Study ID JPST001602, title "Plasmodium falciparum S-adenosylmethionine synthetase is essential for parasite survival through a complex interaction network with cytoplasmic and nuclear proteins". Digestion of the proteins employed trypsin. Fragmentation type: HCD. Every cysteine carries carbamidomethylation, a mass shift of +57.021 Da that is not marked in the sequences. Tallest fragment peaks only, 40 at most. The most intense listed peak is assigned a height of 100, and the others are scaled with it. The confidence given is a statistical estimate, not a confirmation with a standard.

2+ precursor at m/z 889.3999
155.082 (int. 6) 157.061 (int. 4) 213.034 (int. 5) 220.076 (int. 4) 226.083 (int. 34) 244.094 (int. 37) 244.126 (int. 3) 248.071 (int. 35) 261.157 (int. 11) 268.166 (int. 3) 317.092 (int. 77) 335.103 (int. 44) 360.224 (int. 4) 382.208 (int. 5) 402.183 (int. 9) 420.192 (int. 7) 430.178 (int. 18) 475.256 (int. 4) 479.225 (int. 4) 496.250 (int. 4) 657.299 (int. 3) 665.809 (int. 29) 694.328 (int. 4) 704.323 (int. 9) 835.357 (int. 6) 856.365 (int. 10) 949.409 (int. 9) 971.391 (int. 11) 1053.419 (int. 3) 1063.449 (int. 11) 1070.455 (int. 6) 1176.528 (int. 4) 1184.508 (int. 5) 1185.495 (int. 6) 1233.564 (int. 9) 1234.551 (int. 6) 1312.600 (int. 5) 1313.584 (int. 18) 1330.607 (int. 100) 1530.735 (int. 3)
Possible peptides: {"SCSIPGLNNMNDDVNK": 0.99}
Mods: only the fixed ones; Formula: C70H116N22O28S2; Calculated monoisotopic mass: 1776.7771 Da; Precursor error: +4.6 ppm; Share of listed intensity explained: 73%; Bonds covered: 12 of 15; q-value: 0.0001; Precursor neutral mass: 1776.785 Da; Order taken from the database: S1-C2, N11-D12, N15-K16
Marked peaks: y12 (1330.607), b3-18 (317.092), b3 (335.103), b2 (248.071), y12^2+ (665.809), b4-18 (430.178), y12-17 (1313.584), y9 (1063.449), y2 (261.157), y6 (704.323), y11 (1233.564), y8 (949.409), y7 (835.357), int. PG (155.082), int. PGLN (382.208), y12-18 (1312.600), int. PGLNN (496.250), y3 (360.224), y4 (475.256), a2 (220.076), y10 (1176.528), int. IPG (268.166), y12-17^2+ (657.299), y14 (1530.735)